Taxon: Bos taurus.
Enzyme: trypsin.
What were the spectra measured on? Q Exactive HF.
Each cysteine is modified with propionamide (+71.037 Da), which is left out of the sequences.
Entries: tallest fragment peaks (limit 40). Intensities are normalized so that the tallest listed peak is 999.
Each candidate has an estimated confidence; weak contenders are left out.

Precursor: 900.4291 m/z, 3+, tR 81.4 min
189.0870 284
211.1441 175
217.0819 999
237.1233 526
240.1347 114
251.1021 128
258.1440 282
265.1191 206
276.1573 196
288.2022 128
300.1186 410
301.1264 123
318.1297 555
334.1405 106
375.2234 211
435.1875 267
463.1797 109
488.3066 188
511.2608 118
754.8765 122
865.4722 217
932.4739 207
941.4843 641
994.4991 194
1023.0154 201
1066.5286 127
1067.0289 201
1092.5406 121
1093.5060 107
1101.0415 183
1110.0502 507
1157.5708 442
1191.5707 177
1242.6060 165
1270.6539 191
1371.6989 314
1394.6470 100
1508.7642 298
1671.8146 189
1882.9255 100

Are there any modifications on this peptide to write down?
None.

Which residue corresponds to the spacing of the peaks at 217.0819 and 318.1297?
Gap 101.0478: threonine (T), residue mass 101.0477.

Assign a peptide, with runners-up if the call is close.
1) TDTYSSYPIYHTIYETFELVEK | 99%

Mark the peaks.
a2 = 189.0870; internal PI = 211.1441; b2 = 217.0819; internal TY-CO = 237.1233; internal YS = 251.1021; y2-H2O = 258.1440; internal TY = 265.1191; y2 = 276.1573; b3-H2O = 300.1186; internal YH = 301.1264; b3 = 318.1297; y3 = 375.2234; internal SSYP = 435.1875; b4-H2O = 463.1797; y4 = 488.3066; y12 2+ = 754.8765; y7 = 865.4722; y15-H2O 2+ = 932.4739; y15 2+ = 941.4843; y8 = 994.4991; y16 2+ = 1023.0154; y17 2+ = 1066.5286; y17 2+ M+1 = 1067.0289; y18-H2O 2+ = 1101.0415; y18 2+ = 1110.0502; y9 = 1157.5708; y19 2+ = 1191.5707; y10 = 1270.6539; y11 = 1371.6989; y12 = 1508.7642; y13 = 1671.8146

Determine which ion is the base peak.
m/z 217.0819 is assigned as b2, that is, the first 2 residues (TD), charge 1+.

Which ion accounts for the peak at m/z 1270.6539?
You are looking at y10 at m/z 1270.6539, which corresponds to the last 10 residues (IYETFELVEK), charge 1+.

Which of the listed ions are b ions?
b2 and b3.

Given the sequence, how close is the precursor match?
Using the theoretical m/z of 900.4303, one obtains an error of -1.3 ppm.